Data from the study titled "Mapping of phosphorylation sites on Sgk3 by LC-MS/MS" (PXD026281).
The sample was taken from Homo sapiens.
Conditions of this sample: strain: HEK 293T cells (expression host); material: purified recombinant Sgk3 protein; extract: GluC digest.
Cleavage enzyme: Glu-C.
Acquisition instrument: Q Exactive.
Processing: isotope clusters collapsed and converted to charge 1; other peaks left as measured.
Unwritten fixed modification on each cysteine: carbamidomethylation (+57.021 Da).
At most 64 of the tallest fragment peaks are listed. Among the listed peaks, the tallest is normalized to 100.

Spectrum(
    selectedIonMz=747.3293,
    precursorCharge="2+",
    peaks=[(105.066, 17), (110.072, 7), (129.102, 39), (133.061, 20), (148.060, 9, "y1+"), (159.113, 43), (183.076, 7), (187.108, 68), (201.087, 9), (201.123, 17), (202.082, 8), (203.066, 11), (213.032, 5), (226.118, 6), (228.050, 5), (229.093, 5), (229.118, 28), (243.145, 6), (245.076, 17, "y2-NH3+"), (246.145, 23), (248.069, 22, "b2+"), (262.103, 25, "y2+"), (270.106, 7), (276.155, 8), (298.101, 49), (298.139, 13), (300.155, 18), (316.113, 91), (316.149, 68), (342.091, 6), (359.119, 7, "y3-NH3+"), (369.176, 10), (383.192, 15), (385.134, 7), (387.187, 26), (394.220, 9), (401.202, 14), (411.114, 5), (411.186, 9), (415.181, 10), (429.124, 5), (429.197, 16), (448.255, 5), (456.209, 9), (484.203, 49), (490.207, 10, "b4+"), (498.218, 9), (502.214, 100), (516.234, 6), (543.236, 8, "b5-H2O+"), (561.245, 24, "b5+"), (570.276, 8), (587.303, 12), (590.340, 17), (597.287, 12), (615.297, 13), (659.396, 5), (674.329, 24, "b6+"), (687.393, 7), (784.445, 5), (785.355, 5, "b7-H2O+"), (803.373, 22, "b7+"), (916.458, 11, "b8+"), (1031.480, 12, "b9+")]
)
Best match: SCNKALELDSNNE (confidence 0.99)
Elemental formula: C58H96N18O26S; Backbone bonds with an ion: 9 of 12; From protein: Peptidyl-prolyl cis-trans isomerase FKBP4 (FKBP4, Q02790); Precursor neutral mass: 1492.644 Da